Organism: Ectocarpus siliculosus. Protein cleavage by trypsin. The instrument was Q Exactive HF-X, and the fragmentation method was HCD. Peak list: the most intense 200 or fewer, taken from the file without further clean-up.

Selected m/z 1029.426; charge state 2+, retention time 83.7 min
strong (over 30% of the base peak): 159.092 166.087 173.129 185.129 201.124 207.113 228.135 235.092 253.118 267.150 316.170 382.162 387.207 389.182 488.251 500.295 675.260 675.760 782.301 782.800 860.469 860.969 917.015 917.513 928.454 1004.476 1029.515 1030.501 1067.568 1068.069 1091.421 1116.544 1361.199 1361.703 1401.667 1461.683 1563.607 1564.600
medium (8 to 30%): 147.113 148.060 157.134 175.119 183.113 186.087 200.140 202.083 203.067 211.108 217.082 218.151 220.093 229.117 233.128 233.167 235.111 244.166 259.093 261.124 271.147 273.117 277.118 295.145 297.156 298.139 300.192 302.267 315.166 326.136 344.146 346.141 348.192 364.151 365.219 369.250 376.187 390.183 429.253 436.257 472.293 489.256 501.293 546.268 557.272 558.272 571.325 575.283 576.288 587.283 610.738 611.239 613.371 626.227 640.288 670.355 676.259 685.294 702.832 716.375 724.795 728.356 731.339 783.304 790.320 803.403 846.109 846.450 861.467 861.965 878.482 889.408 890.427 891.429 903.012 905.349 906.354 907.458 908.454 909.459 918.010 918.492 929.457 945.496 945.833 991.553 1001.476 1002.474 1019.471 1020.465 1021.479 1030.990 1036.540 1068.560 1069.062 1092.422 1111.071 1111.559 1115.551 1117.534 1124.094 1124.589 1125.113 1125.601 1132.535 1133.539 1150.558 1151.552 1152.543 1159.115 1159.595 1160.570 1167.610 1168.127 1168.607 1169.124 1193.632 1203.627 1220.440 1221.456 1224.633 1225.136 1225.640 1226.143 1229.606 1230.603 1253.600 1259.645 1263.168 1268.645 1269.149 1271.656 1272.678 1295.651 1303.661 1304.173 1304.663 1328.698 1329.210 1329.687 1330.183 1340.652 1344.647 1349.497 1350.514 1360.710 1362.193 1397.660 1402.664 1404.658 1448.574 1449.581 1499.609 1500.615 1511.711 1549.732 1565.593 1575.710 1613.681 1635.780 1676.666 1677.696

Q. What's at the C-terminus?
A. That is glutamate (E).

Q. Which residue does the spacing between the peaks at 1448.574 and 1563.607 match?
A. The two peaks differ by 115.033; this matches aspartate (D), residue mass 115.027.

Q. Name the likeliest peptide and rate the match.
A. VFHSGM[Oxidation]DDWEEVDIFSE (confidence 99%)

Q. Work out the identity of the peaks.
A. {"148.06": "y1+", "159.09": "imm. W", "217.08": "y2-H2O+", "235.09": "y2+", "364.15": "y3-H2O+", "382.16": "y3+", "610.74": "b10++", "611.24": "b10++ iso1", "675.26": "b11++", "675.76": "b11++ iso1", "676.26": "b11++ iso2", "724.80": "b12++", "782.30": "b13++", "782.80": "b13++ iso1", "783.30": "b13++ iso2", "790.32": "b7+", "905.35": "b8+", "906.35": "b8+ iso1", "1091.42": "b9+", "1092.42": "b9+ iso1", "1220.44": "b10+", "1349.50": "b11+", "1448.57": "b12+", "1449.58": "b12+ iso1", "1499.61": "b13-CH4SO+", "1500.62": "b13-CH4SO+ iso1", "1563.61": "b13+", "1564.60": "b13+ iso1", "1565.59": "b13+ iso2", "1676.67": "b14+"}

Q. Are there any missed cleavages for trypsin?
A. None present.

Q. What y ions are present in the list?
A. y1, y2 and y3.